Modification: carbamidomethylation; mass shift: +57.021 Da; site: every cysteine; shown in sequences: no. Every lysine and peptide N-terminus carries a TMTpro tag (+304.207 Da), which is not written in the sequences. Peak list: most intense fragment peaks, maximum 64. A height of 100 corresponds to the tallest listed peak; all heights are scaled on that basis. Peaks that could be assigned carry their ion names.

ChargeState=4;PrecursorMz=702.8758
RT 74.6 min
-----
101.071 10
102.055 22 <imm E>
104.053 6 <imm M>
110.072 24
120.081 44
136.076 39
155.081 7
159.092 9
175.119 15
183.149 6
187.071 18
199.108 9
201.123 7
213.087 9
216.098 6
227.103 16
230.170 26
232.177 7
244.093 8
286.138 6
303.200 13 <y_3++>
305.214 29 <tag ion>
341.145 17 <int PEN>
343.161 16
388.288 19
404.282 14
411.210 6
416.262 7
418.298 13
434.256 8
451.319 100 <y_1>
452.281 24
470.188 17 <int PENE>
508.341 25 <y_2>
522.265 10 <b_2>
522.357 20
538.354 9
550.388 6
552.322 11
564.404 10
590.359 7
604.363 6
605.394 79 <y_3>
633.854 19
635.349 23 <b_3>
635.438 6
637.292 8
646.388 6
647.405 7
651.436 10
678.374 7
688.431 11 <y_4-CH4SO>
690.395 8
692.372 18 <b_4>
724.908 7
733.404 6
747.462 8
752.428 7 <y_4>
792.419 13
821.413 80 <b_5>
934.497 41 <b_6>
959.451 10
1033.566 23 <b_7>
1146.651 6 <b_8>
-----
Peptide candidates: {"CGLGELVLPENEPGSSIM(+15.99)PGK": 0.99}
Mods: oxidation on M18
Mass error: +1.7 ppm
Backbone bonds with an ion: 11 of 20

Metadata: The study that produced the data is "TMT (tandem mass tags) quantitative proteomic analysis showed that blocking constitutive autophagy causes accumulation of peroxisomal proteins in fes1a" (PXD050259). The sample originates from Arabidopsis thaliana. Proteolysis was carried out with trypsin. Acquisition details: instrument Q Exactive HF, fragmentation HCD.